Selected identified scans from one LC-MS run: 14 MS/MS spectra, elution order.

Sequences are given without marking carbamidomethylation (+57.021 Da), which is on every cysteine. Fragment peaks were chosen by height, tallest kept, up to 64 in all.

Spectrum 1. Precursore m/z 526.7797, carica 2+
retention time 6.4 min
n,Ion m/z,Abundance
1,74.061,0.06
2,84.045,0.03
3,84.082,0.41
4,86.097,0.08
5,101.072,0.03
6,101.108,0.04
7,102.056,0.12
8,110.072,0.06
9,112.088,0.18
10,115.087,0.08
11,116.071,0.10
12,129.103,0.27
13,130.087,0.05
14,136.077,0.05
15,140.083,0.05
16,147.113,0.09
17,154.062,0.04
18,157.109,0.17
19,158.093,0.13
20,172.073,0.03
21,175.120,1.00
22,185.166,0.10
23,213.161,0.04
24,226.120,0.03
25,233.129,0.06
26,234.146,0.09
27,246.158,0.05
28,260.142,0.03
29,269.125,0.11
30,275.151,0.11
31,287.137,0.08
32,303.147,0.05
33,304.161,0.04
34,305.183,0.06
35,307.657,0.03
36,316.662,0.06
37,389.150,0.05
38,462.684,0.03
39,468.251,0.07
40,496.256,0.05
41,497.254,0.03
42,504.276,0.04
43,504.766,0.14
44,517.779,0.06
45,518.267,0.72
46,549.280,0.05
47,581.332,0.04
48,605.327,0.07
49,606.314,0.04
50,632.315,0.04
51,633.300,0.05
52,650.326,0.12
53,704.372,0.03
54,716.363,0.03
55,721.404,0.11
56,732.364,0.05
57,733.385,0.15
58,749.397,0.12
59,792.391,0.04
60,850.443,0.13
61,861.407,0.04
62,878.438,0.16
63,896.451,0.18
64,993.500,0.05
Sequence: RYQTTVER (high, 99%)
Modified residues: none; Share of listed intensity explained: 62%; Backbone bonds with an ion: 7 of 7; Neutral mass: 1051.545 Da
Explained peaks: 74.06: imm T | 84.05: imm E-H2O | 101.07: imm Q | 102.06: imm E | 112.09: imm R-NH3 | 136.08: imm Y | 157.11: y1-H2O | 158.09: y1-NH3 | 175.12: y1 | 287.14: y2-NH3 | 303.15: b2-NH3 | 304.16: y2 | 316.66: b5-H2O++ | 504.28: y4 | 517.78: p-H2O++ | 518.27: p-NH3++ | 549.28: b4 | 605.33: y5 | 632.32: b5-H2O | 633.30: b5-NH3 | 650.33: b5 | 716.36: y6-NH3 | 721.40: a6 | 732.36: b6-NH3 | 733.39: y6 | 749.40: b6 | 850.44: a7 | 861.41: b7-NH3 | 878.44: b7 | 896.45: y7

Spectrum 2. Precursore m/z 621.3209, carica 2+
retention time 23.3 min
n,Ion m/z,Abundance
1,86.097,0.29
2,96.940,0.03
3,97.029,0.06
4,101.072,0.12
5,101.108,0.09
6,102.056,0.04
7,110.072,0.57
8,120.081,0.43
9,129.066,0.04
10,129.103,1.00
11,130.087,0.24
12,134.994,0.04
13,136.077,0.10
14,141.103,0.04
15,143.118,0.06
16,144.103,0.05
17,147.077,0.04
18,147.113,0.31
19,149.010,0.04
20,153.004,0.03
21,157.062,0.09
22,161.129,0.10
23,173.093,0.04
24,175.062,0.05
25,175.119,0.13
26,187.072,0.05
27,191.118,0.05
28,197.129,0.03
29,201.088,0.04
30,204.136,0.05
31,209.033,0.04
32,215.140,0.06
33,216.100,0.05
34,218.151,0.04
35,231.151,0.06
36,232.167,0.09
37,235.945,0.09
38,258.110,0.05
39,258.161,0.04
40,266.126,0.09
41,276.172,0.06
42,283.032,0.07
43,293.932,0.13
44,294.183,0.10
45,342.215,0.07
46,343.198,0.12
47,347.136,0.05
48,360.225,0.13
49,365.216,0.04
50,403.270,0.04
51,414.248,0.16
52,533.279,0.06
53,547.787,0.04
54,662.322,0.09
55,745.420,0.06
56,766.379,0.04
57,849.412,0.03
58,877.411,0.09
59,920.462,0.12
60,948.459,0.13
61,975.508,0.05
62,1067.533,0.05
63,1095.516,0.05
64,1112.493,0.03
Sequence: RTFQESQAFK (high, 99%)
Modified residues: none; Share of listed intensity explained: 40%; Backbone bonds with an ion: 5 of 9; Taxon: Kuenenia stuttgartiensis; Neutral mass: 1240.627 Da
Explained peaks: 101.07: imm Q | 101.11: imm K | 102.06: imm E | 120.08: imm F | 129.10: y1-H2O | 130.09: y1-NH3 | 147.11: y1 | 294.18: y2 | 365.22: y3 | 533.28: b4 | 662.32: b5 | 849.41: a7 | 877.41: b7 | 1095.52: b9

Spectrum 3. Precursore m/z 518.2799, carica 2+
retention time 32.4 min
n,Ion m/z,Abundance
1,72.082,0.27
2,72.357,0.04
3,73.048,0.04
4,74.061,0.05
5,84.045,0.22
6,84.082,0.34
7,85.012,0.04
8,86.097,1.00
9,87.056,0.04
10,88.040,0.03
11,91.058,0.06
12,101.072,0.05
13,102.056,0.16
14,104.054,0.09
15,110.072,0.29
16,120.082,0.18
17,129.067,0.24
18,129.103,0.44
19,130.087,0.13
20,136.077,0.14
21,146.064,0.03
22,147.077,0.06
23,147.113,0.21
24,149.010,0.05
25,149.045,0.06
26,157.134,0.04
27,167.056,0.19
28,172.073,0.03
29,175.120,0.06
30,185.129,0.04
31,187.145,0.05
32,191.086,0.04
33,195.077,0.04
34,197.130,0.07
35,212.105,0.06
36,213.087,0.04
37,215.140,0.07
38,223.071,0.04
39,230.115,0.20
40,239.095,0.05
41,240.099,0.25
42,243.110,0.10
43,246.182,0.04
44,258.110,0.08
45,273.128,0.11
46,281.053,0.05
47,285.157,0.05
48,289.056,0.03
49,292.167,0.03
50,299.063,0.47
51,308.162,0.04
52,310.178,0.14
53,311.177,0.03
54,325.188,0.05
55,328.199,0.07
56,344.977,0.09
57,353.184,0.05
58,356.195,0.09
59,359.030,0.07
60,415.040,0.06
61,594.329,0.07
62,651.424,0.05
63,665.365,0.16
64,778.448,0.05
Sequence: EQIAGNIYK (high, 99%)
Modified residues: none; Share of listed intensity explained: 53%; Backbone bonds with an ion: 5 of 8; Taxon: Kuenenia stuttgartiensis; Neutral mass: 1034.545 Da
Explained peaks: 84.05: imm E-H2O | 84.08: imm K-NH3 | 86.10: imm L/I | 87.06: imm N | 101.07: imm Q | 102.06: a1 | 129.10: y1-H2O | 130.09: y1-NH3 | 136.08: imm Y | 147.11: y1 | 230.12: a2 | 240.10: b2-H2O | 243.11: int AGN | 258.11: b2 | 285.16: int GNI | 292.17: y2-H2O | 310.18: y2 | 353.18: b3-H2O | 356.20: int IAGN | 594.33: y5 | 665.37: y6 | 778.45: y7

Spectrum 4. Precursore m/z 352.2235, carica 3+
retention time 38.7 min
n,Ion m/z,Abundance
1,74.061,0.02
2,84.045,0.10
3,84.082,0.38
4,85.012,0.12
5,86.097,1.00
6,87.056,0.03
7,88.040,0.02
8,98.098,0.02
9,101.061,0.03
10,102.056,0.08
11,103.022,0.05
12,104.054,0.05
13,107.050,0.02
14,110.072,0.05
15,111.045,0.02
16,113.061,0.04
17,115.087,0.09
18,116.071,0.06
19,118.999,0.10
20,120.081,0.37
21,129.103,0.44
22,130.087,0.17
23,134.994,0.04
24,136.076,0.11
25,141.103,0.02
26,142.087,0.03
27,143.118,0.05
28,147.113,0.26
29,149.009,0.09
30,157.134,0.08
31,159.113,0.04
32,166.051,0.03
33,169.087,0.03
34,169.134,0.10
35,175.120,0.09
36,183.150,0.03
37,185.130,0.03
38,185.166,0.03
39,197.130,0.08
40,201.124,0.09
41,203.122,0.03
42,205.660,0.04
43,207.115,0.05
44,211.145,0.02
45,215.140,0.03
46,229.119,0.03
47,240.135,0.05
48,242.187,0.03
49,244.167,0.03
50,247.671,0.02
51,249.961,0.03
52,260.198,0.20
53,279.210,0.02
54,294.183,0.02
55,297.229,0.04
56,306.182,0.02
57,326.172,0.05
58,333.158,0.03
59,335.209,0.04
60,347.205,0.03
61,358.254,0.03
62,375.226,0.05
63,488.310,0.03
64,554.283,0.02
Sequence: IKPVEIDLK (high, 98%)
Modified residues: none; Share of listed intensity explained: 53%; Backbone bonds with an ion: 5 of 8; Taxon: Kuenenia stuttgartiensis; Neutral mass: 1053.649 Da
Explained peaks: 74.06: y1++ | 84.05: imm E-H2O | 84.08: imm K-NH3 | 86.10: imm L/I | 88.04: imm D | 102.06: imm E | 129.10: y1-H2O | 130.09: y1-NH3 | 147.11: y1 | 211.15: b4-NH3++ | 242.19: b2 | 260.20: y2 | 326.17: int PVE | 375.23: y3 | 488.31: y4 | 554.28: int PVEID

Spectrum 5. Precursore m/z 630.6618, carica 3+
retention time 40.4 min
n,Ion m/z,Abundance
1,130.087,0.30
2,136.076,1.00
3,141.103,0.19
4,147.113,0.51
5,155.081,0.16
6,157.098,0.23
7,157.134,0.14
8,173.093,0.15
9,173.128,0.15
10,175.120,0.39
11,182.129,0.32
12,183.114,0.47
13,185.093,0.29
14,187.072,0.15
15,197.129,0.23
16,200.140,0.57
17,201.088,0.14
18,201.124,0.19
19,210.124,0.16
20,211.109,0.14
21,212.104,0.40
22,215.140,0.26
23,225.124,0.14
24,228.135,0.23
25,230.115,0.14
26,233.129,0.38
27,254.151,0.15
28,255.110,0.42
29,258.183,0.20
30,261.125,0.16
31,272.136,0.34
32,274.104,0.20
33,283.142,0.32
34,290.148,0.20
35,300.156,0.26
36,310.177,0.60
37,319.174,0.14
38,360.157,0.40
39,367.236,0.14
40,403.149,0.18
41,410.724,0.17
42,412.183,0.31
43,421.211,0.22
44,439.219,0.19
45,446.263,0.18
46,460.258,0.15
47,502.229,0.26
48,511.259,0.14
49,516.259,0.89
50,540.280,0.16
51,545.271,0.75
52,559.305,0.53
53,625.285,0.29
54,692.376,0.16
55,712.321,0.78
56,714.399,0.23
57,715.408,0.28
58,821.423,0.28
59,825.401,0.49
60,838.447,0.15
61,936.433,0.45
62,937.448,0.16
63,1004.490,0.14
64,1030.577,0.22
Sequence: QVAKPNAEVQLSGEEYK (high, 99%)
Modified residues: none; Share of listed intensity explained: 44%; Backbone bonds with an ion: 8 of 16; Taxon: Kuenenia stuttgartiensis; Neutral mass: 1888.964 Da
Explained peaks: 130.09: y1-NH3 | 136.08: imm Y | 147.11: y1 | 200.14: a2 | 210.12: b2-H2O | 211.11: b2-NH3 | 228.14: b2 | 254.15: b5-NH3++ | 274.10: int SGE | 283.14: int PNA | 300.16: int AEV | 310.18: y2 | 403.15: int SGEE | 410.72: b8-H2O++ | 412.18: int PNAE | 421.21: y3-H2O | 439.22: y3 | 460.26: b9-H2O++ | 625.29: y5 | 692.38: b7-NH3 | 712.32: y6 | 821.42: b8-NH3 | 825.40: y7 | 838.45: b8 | 936.43: y8-NH3

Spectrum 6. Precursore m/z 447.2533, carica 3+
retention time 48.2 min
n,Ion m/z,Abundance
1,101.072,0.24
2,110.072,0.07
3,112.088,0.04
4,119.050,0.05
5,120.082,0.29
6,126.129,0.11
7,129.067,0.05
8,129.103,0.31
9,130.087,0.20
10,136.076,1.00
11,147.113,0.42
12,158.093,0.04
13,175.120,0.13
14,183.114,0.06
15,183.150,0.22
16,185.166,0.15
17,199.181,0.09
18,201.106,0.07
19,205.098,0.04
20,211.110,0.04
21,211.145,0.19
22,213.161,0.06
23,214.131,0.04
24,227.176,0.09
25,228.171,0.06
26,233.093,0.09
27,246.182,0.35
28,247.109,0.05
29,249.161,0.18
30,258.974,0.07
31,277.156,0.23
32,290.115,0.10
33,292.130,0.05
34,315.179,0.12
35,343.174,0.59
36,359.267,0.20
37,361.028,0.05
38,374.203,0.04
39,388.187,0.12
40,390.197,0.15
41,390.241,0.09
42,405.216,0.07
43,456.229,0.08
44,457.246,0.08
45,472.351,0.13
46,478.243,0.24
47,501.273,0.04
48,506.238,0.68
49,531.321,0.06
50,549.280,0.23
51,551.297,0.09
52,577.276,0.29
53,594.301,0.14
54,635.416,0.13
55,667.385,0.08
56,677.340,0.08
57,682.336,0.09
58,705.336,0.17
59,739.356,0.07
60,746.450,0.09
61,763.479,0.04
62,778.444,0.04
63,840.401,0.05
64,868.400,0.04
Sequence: RGEYAQYIIVK (high, 99%)
Modified residues: none; Share of listed intensity explained: 71%; Backbone bonds with an ion: 9 of 10; Taxon: Kuenenia stuttgartiensis; Neutral mass: 1338.738 Da
Explained peaks: 101.07: imm Q | 112.09: imm R-NH3 | 129.10: y1-H2O | 130.09: y1-NH3 | 136.08: imm Y | 147.11: y1 | 185.17: int IV-CO | 199.18: int II-CO | 213.16: int IV | 214.13: b2 | 227.18: int II | 228.17: y2-H2O | 246.18: y2 | 249.16: int YI-CO | 277.16: int YI | 292.13: int QY | 315.18: a3 | 343.17: b3 | 359.27: y3 | 390.24: int YII | 405.22: int QYI | 472.35: y4 | 478.24: a4 | 506.24: b4 | 549.28: a5 | 577.28: b5 | 635.42: y5 | 677.34: a6 | 705.34: b6 | 746.45: y6-NH3 | 763.48: y6 | 840.40: a7 | 868.40: b7

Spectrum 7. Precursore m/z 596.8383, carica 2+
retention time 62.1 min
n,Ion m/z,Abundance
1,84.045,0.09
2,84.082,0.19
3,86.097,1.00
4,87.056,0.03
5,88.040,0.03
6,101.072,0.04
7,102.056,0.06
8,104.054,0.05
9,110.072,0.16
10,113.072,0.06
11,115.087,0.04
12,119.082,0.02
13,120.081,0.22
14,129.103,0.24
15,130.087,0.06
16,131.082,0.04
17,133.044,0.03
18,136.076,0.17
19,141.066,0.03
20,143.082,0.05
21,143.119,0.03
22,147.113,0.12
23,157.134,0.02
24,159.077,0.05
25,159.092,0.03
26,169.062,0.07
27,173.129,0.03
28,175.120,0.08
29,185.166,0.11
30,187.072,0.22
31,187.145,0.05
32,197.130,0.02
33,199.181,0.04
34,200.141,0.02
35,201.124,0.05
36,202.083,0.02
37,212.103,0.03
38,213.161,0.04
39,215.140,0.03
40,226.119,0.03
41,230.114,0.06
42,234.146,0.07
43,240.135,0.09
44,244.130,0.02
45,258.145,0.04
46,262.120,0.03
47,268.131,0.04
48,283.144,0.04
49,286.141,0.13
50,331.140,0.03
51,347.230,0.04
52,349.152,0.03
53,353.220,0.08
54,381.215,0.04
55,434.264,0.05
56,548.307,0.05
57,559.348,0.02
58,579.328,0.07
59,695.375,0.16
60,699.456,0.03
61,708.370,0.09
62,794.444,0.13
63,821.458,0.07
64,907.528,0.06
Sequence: EGVIVFNSLSK (fairly high, 90%)
Modified residues: none; Share of listed intensity explained: 68%; Backbone bonds with an ion: 9 of 10; Taxon: Kuenenia stuttgartiensis; Neutral mass: 1191.662 Da
Explained peaks: 84.05: imm E-H2O | 84.08: imm K-NH3 | 86.10: imm L/I | 87.06: imm N | 102.06: a1 | 120.08: imm F | 129.10: y1-H2O | 130.09: y1-NH3 | 147.11: y1 | 159.08: a2 | 169.06: b2-H2O | 173.13: int SL-CO | 185.17: int VI-CO | 187.07: b2 | 201.12: int SL | 202.08: int NS | 213.16: int VI | 234.15: y2 | 258.15: a3 | 262.12: int FN | 268.13: b3-H2O | 286.14: b3 | 331.14: int FNS-H2O | 347.23: y3 | 349.15: int FNS | 381.22: b4-H2O | 434.26: y4 | 548.31: y5 | 695.38: y6 | 794.44: y7 | 907.53: y8
Further peaks fit a co-eluting peptide: AATQIEGFLSR (2+, m/z 596.82): 143.08: b2 | 175.12: y1 | 244.13: b3 | 579.33: y5 | 708.37: y6 | 821.46: y7

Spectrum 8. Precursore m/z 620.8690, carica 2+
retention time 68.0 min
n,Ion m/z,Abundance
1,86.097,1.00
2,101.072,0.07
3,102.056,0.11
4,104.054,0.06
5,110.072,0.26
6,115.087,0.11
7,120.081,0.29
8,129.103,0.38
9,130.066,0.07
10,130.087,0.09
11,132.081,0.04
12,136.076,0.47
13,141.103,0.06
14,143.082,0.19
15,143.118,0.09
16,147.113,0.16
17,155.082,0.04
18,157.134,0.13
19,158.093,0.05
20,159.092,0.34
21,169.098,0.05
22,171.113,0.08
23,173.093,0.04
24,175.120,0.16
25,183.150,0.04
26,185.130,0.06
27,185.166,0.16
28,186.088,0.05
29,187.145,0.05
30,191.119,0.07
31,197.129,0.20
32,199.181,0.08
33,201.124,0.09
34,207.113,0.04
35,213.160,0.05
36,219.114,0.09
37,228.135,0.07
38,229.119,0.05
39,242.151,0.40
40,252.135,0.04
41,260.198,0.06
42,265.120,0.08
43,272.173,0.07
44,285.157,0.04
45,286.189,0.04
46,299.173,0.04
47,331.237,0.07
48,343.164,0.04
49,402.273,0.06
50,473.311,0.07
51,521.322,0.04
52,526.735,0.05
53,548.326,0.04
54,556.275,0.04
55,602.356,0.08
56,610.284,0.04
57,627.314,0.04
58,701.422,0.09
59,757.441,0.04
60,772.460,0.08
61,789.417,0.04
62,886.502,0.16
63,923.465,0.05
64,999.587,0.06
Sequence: AAVINAVEAAALK (high, 99%)
Modified residues: none; Share of listed intensity explained: 45%; Backbone bonds with an ion: 11 of 12; Taxon: Kuenenia stuttgartiensis; Neutral mass: 1239.723 Da
Explained peaks: 86.10: imm L/I | 102.06: imm E | 115.09: a2 | 129.10: y1-H2O | 130.09: y1-NH3 | 143.08: b2 | 147.11: y1 | 242.15: b3 | 260.20: y2 | 285.16: int NAV | 299.17: int INA | 331.24: y3 | 343.16: int EAAA | 402.27: y4 | 473.31: y5 | 602.36: y6 | 701.42: y7 | 772.46: y8 | 886.50: y9 | 999.59: y10

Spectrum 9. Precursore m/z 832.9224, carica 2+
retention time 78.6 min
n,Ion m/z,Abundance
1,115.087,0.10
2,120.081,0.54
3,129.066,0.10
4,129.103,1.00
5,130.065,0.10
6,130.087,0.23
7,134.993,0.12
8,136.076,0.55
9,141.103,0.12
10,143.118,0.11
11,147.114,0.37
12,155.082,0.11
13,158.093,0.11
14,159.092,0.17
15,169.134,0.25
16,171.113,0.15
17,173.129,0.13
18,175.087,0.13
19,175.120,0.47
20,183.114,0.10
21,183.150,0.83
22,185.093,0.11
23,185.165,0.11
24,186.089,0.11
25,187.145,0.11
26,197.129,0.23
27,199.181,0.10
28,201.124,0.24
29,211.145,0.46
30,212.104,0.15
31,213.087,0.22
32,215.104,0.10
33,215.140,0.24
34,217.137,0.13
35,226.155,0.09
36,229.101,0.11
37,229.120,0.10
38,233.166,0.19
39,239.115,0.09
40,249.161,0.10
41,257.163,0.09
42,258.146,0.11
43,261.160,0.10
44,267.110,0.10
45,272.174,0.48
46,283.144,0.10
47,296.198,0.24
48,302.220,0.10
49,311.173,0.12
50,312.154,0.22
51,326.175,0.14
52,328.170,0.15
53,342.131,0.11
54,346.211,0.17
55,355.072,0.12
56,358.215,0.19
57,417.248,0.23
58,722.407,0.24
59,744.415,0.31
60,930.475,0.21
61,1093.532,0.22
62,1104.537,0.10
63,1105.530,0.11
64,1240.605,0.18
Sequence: VDPIFYGEPMVAAQK (high, 99%)
Modified residues: none; Share of listed intensity explained: 39%; Backbone bonds with an ion: 9 of 14; Neutral mass: 1663.830 Da
Explained peaks: 120.08: imm F | 129.10: y1-H2O | 130.09: y1-NH3 | 136.08: imm Y | 147.11: y1 | 215.10: b2 | 257.16: y2-H2O | 258.15: y2-NH3 | 312.15: b3 | 326.18: int DPI | 328.17: int PMV | 346.21: y3 | 358.22: int PIF | 417.25: y4 | 744.42: y7 | 930.48: y9 | 1093.53: y10 | 1240.61: y11

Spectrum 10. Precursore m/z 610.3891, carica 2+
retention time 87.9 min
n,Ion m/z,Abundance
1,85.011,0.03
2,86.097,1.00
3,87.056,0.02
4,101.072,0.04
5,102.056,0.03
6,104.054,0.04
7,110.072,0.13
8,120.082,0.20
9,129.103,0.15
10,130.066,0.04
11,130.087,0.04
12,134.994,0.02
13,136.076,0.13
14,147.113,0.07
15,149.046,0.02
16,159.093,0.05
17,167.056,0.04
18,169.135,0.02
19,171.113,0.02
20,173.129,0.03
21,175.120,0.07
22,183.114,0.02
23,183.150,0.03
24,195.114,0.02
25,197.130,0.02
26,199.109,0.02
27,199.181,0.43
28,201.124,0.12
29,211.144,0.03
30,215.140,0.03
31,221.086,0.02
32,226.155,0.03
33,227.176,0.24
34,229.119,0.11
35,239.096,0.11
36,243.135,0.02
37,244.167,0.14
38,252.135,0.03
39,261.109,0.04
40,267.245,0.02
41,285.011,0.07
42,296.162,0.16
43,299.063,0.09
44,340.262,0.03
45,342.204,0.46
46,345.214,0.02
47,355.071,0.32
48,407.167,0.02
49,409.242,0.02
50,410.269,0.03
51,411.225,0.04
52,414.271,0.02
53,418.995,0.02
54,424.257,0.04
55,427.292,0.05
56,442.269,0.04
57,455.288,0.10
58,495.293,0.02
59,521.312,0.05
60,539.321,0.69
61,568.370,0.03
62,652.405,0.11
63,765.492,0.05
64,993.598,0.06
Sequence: LLDLLLPPTPK (high, 99%)
Modified residues: none; Share of listed intensity explained: 70%; Backbone bonds with an ion: 9 of 10; Taxon: Kuenenia stuttgartiensis; Neutral mass: 1218.764 Da
Explained peaks: 86.10: imm L/I | 129.10: y1-H2O | 130.09: y1-NH3 | 147.11: y1 | 171.11: int PT-CO | 183.15: int LP-CO | 195.11: int PP | 199.11: int PT | 199.18: a2 | 201.12: int LD-CO | 211.14: int LP | 226.16: y2-H2O | 227.18: b2 | 229.12: int LD | 244.17: y2 | 296.16: int PPT | 340.26: int LLL | 342.20: b3 | 345.21: y3 | 424.26: y4-H2O | 427.29: a4 | 442.27: y4 | 455.29: b4 | 521.31: y5-H2O | 539.32: y5 | 568.37: b5 | 652.41: y6 | 765.49: y7 | 993.60: y9

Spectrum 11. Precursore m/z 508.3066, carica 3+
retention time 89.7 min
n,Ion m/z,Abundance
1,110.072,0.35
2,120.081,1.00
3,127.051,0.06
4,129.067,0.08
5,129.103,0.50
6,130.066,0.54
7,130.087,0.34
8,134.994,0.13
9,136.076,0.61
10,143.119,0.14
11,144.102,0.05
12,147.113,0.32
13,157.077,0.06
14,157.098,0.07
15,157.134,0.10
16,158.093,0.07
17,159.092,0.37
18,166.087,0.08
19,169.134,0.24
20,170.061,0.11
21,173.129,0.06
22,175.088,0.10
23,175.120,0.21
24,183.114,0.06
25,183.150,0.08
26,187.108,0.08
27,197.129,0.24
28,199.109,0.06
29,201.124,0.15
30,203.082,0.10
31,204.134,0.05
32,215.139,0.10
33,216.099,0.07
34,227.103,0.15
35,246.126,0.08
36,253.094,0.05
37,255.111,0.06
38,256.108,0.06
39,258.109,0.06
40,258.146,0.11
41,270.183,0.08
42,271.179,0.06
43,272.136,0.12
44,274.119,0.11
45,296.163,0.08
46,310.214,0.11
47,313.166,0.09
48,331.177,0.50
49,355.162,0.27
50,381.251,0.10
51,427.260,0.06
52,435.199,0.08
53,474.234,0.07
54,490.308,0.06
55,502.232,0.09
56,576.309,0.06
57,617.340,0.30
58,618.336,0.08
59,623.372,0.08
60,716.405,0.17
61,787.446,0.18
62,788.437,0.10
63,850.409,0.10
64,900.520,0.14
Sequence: ELAIPVIAVSQLNR (fairly high, 90%)
Modified residues: none; Share of listed intensity explained: 15%; Backbone bonds with an ion: 6 of 13; Taxon: Kuenenia stuttgartiensis; Neutral mass: 1521.898 Da
Explained peaks: 158.09: y1-NH3 | 175.12: y1 | 215.14: a2 | 272.14: y2-NH3 | 296.16: b3-H2O | 427.26: b4 | 617.34: y5 | 623.37: b6 | 716.41: y6 | 787.45: y7 | 900.52: y8

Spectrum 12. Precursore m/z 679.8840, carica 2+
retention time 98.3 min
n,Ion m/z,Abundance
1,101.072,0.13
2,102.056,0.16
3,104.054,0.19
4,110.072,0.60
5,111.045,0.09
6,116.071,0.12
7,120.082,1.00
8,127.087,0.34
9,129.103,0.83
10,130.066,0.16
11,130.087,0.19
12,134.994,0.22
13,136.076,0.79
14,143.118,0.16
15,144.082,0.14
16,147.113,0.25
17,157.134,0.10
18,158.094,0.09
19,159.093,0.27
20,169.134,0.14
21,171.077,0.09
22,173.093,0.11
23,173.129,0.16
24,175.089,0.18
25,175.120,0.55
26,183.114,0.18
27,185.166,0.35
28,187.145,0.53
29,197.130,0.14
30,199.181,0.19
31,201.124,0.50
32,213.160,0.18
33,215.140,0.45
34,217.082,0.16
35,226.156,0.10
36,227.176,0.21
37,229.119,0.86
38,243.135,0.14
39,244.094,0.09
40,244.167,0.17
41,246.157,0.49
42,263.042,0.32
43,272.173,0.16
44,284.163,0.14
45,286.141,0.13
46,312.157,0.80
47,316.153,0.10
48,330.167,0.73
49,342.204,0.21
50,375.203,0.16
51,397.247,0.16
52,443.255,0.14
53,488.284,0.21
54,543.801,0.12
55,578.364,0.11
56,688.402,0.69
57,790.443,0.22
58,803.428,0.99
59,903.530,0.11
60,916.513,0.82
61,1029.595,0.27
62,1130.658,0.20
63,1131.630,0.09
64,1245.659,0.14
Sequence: IDTLLDSIIEAR (high, 99%)
Modified residues: none; Share of listed intensity explained: 51%; Backbone bonds with an ion: 9 of 11; Taxon: Kuenenia stuttgartiensis; Neutral mass: 1357.753 Da
Explained peaks: 102.06: imm E | 158.09: y1-NH3 | 175.12: y1 | 187.15: int TL-CO | 197.13: int TL-H2O | 199.18: int LL-CO | 201.12: a2 | 215.14: int TL | 217.08: int DT | 227.18: int LL | 229.12: b2 | 243.14: int IE | 246.16: y2 | 312.16: b3-H2O | 316.15: int LDS | 330.17: b3 | 342.20: int LLD | 375.20: y3 | 443.26: b4 | 488.28: y4 | 688.40: y6 | 803.43: y7 | 916.51: y8 | 1029.60: y9

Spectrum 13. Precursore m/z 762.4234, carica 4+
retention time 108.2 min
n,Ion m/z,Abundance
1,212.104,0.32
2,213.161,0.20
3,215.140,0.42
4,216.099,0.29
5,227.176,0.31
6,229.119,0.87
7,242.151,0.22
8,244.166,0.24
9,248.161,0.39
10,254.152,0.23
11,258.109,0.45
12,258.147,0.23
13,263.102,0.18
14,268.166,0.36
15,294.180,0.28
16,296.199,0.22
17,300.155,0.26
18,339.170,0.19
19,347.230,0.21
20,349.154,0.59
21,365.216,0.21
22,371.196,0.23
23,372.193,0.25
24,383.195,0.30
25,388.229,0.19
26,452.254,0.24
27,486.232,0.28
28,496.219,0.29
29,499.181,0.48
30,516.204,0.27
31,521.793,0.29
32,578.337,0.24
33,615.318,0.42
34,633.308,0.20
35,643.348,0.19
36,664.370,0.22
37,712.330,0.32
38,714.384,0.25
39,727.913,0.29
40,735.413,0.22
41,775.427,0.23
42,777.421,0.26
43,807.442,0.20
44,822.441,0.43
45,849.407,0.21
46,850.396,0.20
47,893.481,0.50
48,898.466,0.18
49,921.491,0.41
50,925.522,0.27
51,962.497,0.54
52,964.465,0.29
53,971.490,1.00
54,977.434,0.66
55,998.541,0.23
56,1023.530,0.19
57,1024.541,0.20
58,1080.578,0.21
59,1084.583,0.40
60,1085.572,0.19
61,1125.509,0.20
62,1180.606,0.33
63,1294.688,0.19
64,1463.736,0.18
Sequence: KRDIFPLGDILADALGPGLLGEAVYSAFK (fairly high, 90%)
Modified residues: none; Share of listed intensity explained: 38%; Backbone bonds with an ion: 11 of 28; Taxon: Kuenenia stuttgartiensis; Neutral mass: 3045.664 Da
Explained peaks: 212.10: int GPG | 242.15: int ALG | 248.16: b4-H2O++ | 258.11: int ADA | 268.17: int PLG | 294.18: y2 | 300.16: int LAD | 365.22: y3 | 371.20: int LADA | 383.20: int PLGD | 452.25: y4 | 521.79: b9++ | 578.34: b10++ | 615.32: y5 | 643.35: b5-NH3 | 714.38: y6 | 727.91: b13++ | 925.52: b18++ | 971.49: y9 | 1024.54: b9-H2O | 1080.58: y22-NH3++ | 1084.58: y10 | 1180.61: y11-NH3

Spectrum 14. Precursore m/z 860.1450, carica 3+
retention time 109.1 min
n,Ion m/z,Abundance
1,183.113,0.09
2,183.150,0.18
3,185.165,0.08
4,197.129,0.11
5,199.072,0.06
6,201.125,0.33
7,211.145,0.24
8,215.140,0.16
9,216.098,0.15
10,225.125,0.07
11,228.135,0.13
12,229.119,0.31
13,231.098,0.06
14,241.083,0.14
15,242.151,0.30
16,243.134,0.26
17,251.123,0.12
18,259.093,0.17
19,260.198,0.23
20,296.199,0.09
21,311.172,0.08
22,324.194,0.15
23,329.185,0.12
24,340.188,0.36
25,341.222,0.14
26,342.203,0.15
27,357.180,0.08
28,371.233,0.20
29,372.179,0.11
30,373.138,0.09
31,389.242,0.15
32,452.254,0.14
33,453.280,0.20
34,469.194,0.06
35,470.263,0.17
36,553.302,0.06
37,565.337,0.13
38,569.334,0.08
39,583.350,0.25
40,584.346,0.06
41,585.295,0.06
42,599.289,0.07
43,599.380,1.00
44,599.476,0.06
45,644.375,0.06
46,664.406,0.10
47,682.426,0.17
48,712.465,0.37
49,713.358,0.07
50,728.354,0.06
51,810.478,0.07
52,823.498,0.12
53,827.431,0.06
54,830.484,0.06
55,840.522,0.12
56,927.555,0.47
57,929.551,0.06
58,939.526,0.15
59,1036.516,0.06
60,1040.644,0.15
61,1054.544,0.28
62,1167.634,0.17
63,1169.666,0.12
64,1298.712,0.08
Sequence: EVIQLVQEDLLEELSQLPIELK (fairly high, 90%)
Modified residues: none; Share of listed intensity explained: 83%; Backbone bonds with an ion: 17 of 21; Neutral mass: 2577.413 Da
Explained peaks: 183.15: int LP-CO | 201.13: a2 | 211.15: int LP | 215.14: int LE-CO | 216.10: int SQ | 225.13: int LE-H2O | 228.14: int VQ | 229.12: b2 | 231.10: int EE-CO | 241.08: int EE-H2O | 242.15: int IQ | 243.13: int LE | 259.09: int EE | 260.20: y2 | 311.17: int LSQ-H2O | 324.19: b3-H2O | 329.19: int LSQ | 340.19: int PIE | 341.22: int VIQ | 342.20: b3 | 357.18: int VQE | 371.23: y3-H2O | 372.18: int LEE | 373.14: int QED | 389.24: y3 | 452.25: b4-H2O | 470.26: b4 | 565.34: b5-H2O | 583.35: b5 | 599.38: y5 | 664.41: b6-H2O | 682.43: b6 | 712.47: y6 | 810.48: b7 | 823.50: y7-NH3 | 840.52: y7 | 927.56: y8 | 939.53: b8 | 1040.64: y9 | 1054.54: b9 | 1167.63: b10 | 1298.71: y11

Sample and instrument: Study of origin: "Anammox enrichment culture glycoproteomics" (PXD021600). Species listed for the study: Candidatus Kuenenia stuttgartensis and Candidatus Brocadia sapporoensis. Proteolytic enzyme: trypsin. The spectra come from Q Exactive, and fragmentation was by HCD.